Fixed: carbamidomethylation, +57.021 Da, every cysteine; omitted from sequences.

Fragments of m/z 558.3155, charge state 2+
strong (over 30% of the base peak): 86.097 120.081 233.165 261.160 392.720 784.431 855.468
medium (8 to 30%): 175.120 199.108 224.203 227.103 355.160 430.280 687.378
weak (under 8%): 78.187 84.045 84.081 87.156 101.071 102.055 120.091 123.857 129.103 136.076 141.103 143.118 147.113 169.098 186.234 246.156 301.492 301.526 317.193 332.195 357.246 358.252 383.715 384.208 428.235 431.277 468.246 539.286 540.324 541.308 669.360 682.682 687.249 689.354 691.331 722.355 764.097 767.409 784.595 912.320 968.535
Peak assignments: 175.120: y(1) +R; 246.156: y(2) +A; 317.193: y(3) +A; 430.280: y(4) +L; 687.378: y(6) +EQ; 784.431: y(7) +P; 392.720: y(7)^2; 855.468: y(8) +A; 428.235: y(8)^2; 261.160: b(2) +FL; 332.195: b(3) +A; 541.308: y(5)-NH3; 767.409: y(7)-NH3; 383.715: y(7)-H2O^2; 384.208: y(7)-NH3^2; 233.165: a(2); 141.103: int(AP-CO); 169.098: int(AP); 199.108: int(PE-CO); 227.103: int(PE); 355.160: int(PEQ); 468.246: int(PEQL); 539.286: int(PEQLA); 84.045: imm(E-H2O); 86.097: imm(L/I); 101.071: imm(Q); 102.055: imm(E); 120.081: imm(F)
Call: FLAPEQLAAR
Probability correct: 99%
Mods: none | Molecular formula: C51H82N14O14 | Calculated mass: 1114.6135 Da | Precursor error: +2.6 ppm | Backbone bonds with an ion: 7 of 9 | Precursor neutral mass: 1114.616 Da | Order not fixed by the main ion series: F1-L2, E5-Q6

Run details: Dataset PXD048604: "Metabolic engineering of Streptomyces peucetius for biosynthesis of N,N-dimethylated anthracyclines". Sample source (organism): Streptomyces peucetius subsp. caesius. Digestion of the proteins employed trypsin. The mass spectrometer used was Q Exactive HF, with HCD as the fragmentation method.